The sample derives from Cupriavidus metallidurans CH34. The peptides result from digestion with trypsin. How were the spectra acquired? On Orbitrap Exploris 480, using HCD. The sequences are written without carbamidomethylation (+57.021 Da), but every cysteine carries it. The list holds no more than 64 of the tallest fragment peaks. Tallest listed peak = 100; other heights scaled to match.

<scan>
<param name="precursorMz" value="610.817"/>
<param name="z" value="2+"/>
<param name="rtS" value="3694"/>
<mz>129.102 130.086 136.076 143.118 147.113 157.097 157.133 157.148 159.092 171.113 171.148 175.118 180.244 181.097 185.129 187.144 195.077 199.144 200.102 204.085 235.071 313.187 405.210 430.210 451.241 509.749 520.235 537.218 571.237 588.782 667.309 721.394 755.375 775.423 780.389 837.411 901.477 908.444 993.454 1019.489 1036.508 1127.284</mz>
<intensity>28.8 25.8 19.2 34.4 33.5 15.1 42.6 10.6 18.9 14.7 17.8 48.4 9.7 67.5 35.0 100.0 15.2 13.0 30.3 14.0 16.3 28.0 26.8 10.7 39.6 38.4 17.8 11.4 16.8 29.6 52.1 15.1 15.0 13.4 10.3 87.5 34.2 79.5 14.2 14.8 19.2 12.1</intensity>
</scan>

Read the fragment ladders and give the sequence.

The precursor sits at m/z 610.817 with charge 2+, so the neutral mass is 1219.619 Da.

y series (read from the C-terminus; start 19.018, water plus a proton):
y1 175.118: +156.100 = R
y3 405.210: +230.092 = perhaps E + T, or M + V (order unknown)
y4 520.235: +115.025 = D
y5 667.309: +147.074 = F
y6 780.389: +113.080 = L/I
y7 837.411: +57.022 = G
y8 908.444: +71.033 = A
y9 1036.508: +128.064 = Q
The last y ion falls 184.12 short of MH+, which corresponds to perhaps A + L/I (order unknown)

b-ion series, N-terminus onward, starting at 1.007 (a proton):
b2 185.129: +184.122 = perhaps A + L/I (order unknown)
b3 313.187: +128.058 = Q

These steps get as far as <184.122>QAGLFD<230.092>R, leaving the gaps open. Leu and Ile weigh the same, so both are written L.

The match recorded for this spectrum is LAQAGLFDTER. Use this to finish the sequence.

184.122: LA, 184.121 by calculation
230.092: TE, 230.090 by calculation
Its calculated mass is 1219.620 Da, and the precursor gives 1219.619.

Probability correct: 99%
Annotation: {"internal GL-CO": 143.118, "a2": 157.133, "internal GL": 171.113, "y1": 175.118, "b2": 185.129, "internal AQ": 200.102, "b3": 313.187, "y3": 405.210, "y9-H2O²⁺": 509.749, "y4": 520.235, "y5": 667.309, "y6": 780.389, "y7": 837.411, "y8": 908.444, "y9-NH3": 1019.489, "y9": 1036.508}